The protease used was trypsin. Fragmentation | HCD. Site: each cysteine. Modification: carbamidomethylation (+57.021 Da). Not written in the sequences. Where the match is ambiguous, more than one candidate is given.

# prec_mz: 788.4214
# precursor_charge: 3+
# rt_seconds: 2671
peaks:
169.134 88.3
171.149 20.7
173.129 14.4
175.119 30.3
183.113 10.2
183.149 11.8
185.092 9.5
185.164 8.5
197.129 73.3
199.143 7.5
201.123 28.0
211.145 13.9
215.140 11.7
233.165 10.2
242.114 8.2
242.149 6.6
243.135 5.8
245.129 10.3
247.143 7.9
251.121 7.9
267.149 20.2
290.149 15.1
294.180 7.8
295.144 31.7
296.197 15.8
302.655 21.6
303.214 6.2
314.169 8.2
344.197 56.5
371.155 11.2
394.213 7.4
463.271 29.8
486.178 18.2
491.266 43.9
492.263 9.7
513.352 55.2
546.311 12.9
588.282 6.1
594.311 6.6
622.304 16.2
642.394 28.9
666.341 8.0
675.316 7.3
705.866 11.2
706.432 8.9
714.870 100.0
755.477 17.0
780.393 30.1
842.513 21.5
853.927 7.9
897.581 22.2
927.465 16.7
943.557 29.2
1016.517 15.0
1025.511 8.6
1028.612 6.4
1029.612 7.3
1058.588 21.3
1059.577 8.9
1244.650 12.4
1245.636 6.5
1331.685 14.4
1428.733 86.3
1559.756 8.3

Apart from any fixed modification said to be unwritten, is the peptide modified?
Negative.

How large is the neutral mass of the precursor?
Multiplying (m/z − 1.00728) by 3 gives a neutral mass of 2362.242 Da.

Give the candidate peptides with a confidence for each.
LSIPVFFMPSGEDTSIEPIKR - fairly high

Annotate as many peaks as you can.
int(PV-CO) 169.134
a2 173.129
y1 175.119
b2-H2O 183.113
int(IP-CO) 183.149
int(PS) 185.092
int(PV) 197.129
b2 201.123
int(IP) 211.145
int(IE-CO) 215.140
int(PSG) 242.114
int(IE) 243.135
int(VF) 247.143
int(FF-CO) 267.149
int(FF) 295.144
b3-H2O 296.197
y2 303.214
int(PVF) 344.197
int(PSGE) 371.155
int(VFF) 394.213
int(PVFF) 491.266
y4 513.352
y10²⁺ 594.311
int(PVFFM) 622.304
y5 642.394
y12²⁺ 666.341
y13-H2O²⁺ 705.866
y13²⁺ 714.870
y6 755.477
y14²⁺ 780.393
y7 842.513
y15²⁺ 853.927
y16²⁺ 927.465
y8 943.557
y18-H2O²⁺ 1016.517
y18²⁺ 1025.511
y9 1058.588
y11 1244.650
y12 1331.685
y13 1428.733

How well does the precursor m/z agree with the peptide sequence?
m/z calculated: 788.4154. Resulting error: +7.7 ppm.